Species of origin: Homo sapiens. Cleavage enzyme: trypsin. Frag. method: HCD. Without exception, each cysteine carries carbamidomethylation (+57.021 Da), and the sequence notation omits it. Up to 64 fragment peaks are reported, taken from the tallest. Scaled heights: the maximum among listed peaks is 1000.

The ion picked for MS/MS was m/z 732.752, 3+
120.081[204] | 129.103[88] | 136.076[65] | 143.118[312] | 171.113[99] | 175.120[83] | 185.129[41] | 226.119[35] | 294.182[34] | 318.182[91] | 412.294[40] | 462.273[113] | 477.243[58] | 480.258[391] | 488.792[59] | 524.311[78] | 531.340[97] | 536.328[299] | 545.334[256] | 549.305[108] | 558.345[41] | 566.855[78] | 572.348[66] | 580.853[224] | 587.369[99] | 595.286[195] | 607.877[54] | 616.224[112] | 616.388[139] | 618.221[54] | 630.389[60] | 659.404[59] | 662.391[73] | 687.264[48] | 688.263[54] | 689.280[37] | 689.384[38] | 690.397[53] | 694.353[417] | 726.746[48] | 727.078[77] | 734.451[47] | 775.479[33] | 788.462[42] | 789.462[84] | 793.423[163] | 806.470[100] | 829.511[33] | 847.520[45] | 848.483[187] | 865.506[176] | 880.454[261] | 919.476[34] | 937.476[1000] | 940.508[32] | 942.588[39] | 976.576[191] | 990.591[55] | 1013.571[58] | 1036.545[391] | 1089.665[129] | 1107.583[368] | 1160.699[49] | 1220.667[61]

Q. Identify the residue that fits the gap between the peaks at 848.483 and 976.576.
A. A residue mass of 128.095, that of lysine (K), matches the observed gap of 128.093.

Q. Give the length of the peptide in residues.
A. A total of 20 residues.

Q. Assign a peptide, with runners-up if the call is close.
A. GIFLRFNKLAVGSVVDSAFR
Estimated probability: 99%

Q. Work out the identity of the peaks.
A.
* 175.120 = y1
* 480.258 = y4
* 595.286 = y5
* 694.353 = y6
* 793.423 = y7
* 880.454 = y8
* 937.476 = y9
* 1036.545 = y10
* 1107.583 = y11
* 1220.667 = y12
* 1013.571 = y18²⁺
* 171.113 = b2
* 318.182 = b3
* 587.369 = b5
* 848.483 = b7
* 976.576 = b8
* 488.792 = b8²⁺
* 1089.665 = b9
* 545.334 = b9²⁺
* 1160.699 = b10
* 580.853 = b10²⁺
* 630.389 = b11²⁺
* 536.328 = b9-H2O²⁺
* 143.118 = a2
* 726.746 = precursor-H2O³⁺
* 727.078 = precursor-NH3³⁺
* 185.129 = internal-LA
* 412.294 = internal-KLAV
* 120.081 = F immonium

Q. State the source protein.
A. Podocan (PODN, Q7Z5L7), residues 550 to 569.

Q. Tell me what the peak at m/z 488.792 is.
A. For m/z 488.792, the assignment is b8²⁺: the first 8 residues (GIFLRFNK), charge 2+.

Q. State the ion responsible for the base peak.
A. Identity of m/z 937.476: y9 - the last 9 residues (GSVVDSAFR), charge 1+.

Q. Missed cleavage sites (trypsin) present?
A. Yes, 2; the enzyme did not cut after R5 and K8.